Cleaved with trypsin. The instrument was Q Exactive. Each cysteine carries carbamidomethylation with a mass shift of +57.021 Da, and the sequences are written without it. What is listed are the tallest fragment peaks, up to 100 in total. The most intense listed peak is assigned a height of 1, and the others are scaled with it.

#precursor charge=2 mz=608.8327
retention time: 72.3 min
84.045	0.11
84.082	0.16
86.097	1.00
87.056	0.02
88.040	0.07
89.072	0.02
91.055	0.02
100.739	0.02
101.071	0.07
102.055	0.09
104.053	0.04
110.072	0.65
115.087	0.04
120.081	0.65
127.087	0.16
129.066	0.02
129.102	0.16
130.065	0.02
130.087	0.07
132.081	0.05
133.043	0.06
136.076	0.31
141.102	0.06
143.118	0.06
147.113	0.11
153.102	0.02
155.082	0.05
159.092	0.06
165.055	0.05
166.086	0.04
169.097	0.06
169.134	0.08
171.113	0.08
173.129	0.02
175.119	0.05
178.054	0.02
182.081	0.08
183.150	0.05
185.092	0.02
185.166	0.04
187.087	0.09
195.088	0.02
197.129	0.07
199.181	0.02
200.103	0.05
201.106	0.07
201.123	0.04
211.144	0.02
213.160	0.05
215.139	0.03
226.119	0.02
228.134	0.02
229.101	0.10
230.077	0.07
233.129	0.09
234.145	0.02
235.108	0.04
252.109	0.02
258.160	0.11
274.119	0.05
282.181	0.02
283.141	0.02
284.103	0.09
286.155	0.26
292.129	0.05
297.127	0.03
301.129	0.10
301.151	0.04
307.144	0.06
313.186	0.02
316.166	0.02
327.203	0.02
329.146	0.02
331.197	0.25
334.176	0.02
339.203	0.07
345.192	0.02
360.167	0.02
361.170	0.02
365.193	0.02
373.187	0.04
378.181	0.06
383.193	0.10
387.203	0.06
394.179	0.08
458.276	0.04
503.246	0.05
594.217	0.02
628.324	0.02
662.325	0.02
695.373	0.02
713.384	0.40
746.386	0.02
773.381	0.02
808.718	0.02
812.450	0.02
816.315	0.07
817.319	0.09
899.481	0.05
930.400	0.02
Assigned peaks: 84.08 -> imm. K-NH3, 86.10 -> imm. L/I, 88.04 -> imm. D, 120.08 -> imm. F, 129.10 -> y1-H2O+, 130.09 -> y1-NH3+, 143.12 -> a2+, 147.11 -> y1+, 153.10 -> b2-H2O+, 171.11 -> b2+, 234.15 -> y2+, 274.12 -> int(GFS-H2O), 292.13 -> int(GFS), 313.19 -> y3-H2O+, 316.17 -> int(FSV-H2O), 331.20 -> y3+, 334.18 -> int(FSV), 383.19 -> int(PLGD), 387.20 -> b4-H2O+, 503.25 -> y5+, 695.37 -> y7-H2O+, 713.38 -> y7+, 812.45 -> y8+, 899.48 -> y9+
Top hit: LGFSVPLGDPSK
How sure: 0.99
Other contenders: n/a
PTMs: none
Elemental formula: C56H89N13O17
Calculated monoisotopic mass: 1215.6499 Da
Mass error: +0.7 ppm
Matched intensity: 43%
Order not shown by the fragments: L1-G2, P6-L7, G8-D9